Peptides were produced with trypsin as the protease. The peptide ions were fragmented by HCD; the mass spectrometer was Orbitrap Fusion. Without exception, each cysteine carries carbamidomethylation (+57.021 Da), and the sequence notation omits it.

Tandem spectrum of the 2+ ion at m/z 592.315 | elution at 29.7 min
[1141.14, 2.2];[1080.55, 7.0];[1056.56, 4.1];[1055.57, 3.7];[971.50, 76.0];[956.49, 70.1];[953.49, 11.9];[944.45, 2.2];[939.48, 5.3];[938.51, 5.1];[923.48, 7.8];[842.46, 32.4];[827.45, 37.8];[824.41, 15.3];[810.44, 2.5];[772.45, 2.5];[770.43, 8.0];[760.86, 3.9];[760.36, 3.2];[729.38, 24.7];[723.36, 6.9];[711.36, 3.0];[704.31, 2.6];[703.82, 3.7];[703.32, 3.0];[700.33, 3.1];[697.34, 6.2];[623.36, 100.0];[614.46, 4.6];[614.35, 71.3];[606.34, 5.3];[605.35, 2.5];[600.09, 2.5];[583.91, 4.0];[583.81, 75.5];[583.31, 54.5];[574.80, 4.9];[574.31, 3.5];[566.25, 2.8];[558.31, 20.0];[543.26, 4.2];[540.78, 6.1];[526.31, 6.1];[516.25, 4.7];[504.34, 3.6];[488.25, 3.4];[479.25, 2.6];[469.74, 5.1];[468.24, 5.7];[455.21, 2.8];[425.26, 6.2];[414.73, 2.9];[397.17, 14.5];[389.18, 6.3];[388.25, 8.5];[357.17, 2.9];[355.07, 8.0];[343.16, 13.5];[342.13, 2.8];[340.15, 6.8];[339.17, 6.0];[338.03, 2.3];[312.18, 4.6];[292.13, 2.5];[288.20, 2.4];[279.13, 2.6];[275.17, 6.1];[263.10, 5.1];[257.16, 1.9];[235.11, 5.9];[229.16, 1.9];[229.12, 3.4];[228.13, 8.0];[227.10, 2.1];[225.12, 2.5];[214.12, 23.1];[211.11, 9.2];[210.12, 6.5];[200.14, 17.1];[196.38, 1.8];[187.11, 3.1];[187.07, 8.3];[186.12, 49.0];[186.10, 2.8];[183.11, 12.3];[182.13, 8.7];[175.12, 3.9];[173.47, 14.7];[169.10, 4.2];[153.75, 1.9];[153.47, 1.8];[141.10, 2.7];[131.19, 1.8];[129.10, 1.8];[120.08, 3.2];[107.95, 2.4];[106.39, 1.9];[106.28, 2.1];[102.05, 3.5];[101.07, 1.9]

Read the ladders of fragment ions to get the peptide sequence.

Precursor neutral mass is 1182.615 Da (m/z 592.315, charge state 2+).

y series, reading in from the C-terminus, initial value water plus a proton (19.018):
y1 175.12: +156.10 = R
y2 288.20: +113.08 = L/I
y3 425.26: +137.06 = H
y4 526.31: +101.05 = T
y5 623.36: +97.05 = P
y6 770.43: +147.07 = F
y7 827.45: +57.02 = G
y8 956.49: +129.04 = E
y9 1055.57: +99.08 = V
From: last y ion; to: whole peptide (MH+); difference: 128.05 = Q

b ladder from the N-terminus, baseline proton = 1.007:
b2 228.13: +227.12 = a gap that fits A + R, or L/I + N, or Q + V (order open)
b3 357.17: +129.04 = E

The match is QVEGFPTHLR (calculated mass 1182.615 Da). The ladders do not distinguish L from I.

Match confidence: very high, 99%
Peak annotations:
m/z 101.07: a1
m/z 102.05: imm. E
m/z 120.08: imm. F
m/z 175.12: y1
m/z 187.07: internal EG
m/z 200.14: a2
m/z 210.12: b2-H2O
m/z 211.11: b2-NH3
m/z 228.13: b2
m/z 229.12: internal VE
m/z 288.20: y2
m/z 312.18: y5++
m/z 339.17: b3-H2O
m/z 340.15: b3-NH3
m/z 357.17: b3
m/z 397.17: b4-NH3
m/z 425.26: y3
m/z 469.74: y8-H2O++
m/z 526.31: y4
m/z 543.26: b5-H2O
m/z 583.31: parent-H2O++
m/z 583.81: parent-NH3++
m/z 605.35: y5-H2O
m/z 606.34: y5-NH3
m/z 623.36: y5
m/z 770.43: y6
m/z 810.44: y7-NH3
m/z 827.45: y7
m/z 939.48: y8-NH3
m/z 956.49: y8
m/z 1055.57: y9